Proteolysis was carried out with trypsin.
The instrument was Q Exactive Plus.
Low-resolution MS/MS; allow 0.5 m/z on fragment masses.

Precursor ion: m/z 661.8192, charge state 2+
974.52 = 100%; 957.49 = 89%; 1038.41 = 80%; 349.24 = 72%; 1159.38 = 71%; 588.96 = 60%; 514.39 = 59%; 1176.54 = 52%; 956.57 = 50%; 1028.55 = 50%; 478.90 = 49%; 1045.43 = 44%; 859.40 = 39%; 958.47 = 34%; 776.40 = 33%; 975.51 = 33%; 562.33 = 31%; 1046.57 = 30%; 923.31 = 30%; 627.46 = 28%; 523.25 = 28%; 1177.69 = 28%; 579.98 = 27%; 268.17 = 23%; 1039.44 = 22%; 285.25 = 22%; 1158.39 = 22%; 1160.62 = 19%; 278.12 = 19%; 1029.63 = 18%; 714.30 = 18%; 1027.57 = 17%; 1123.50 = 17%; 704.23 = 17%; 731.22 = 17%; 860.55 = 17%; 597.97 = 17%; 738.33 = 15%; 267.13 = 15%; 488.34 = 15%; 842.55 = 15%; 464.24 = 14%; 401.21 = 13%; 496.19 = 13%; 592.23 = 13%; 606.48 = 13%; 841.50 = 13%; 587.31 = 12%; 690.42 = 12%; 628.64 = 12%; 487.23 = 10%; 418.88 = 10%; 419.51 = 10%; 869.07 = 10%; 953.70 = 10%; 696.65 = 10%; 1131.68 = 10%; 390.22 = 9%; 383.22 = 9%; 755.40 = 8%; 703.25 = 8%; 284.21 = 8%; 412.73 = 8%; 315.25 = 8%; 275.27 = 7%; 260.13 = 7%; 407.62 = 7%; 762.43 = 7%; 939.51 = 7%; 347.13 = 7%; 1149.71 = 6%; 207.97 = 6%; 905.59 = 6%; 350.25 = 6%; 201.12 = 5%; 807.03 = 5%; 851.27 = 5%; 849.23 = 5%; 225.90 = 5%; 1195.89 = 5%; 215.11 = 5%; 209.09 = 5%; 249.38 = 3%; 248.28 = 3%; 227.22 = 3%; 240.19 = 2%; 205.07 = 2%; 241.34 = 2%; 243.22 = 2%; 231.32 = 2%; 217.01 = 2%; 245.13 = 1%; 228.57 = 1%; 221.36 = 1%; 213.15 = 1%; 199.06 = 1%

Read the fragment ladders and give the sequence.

A neutral mass of 1321.624 Da follows from the precursor at m/z 661.8192 with charge 2+.

y-ion series, C-terminus onward, starting at 19.018 (water plus a proton):
y2 278.12: +259.10 = maybe C(+57.02) + V, or K/Q + M; order not shown
y3 349.24: +71.12 = A
y4 464.24: +115.00 = D
y5 592.23: +127.99 = K/Q
y6 755.40: +163.17 = Y
y8 1038.41: +283.01 = maybe P + W; order not shown
Gap from the last y ion to MH+: 284.22 = maybe F + H, or H + M(+15.99), or K/Q + R; order not shown

b ions read from the N-terminal end; the starting point is a proton (1.007):
b2 285.25: +284.24 = maybe F + H, or H + M(+15.99), or K/Q + R; order not shown
b? 731.22: +445.97 = a gap, not read here
b? 859.40: +128.18 = K/Q
b? 974.52: +115.12 = D
b? 1045.43: +70.91 = A
b? 1176.54: +131.11 = M
Last b -> MH+ - H2O (whole peptide): 128.08 = K/Q

So far the sequence reads (284.24 Da)(283.01 Da)Y(K/Q)DAM(K/Q), with masses in place of the unread parts.

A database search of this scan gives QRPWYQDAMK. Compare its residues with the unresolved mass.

284.24: QR, 284.160 by calculation
283.01: PW, 283.132 by calculation
Total: 1321.624 Da calculated, 1321.624 Da from the precursor.

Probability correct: 99%
Ions assigned: y2 at 278.12; y3 at 349.24; y4 at 464.24; y5 at 592.23; y6 at 755.40; y8 at 1038.41; y9^2 at 597.97; b2 at 285.25; b5 at 731.22; b6 at 859.40; b7 at 974.52; b8 at 1045.43; b9 at 1176.54; y2-18 at 260.13; y6-17 at 738.33; y7-18 at 923.31; b2-18 at 267.13; b2-17 at 268.17; b5-17 at 714.30; b6-18 at 841.50; b8-18 at 1027.57; b9-18 at 1158.39; b9^2 or y9-18^2 at 588.96; y3 13C at 350.25; b6 13C at 860.55; b7 13C at 975.51; y8 13C at 1039.44; b8 13C at 1046.57; b9 13C at 1177.69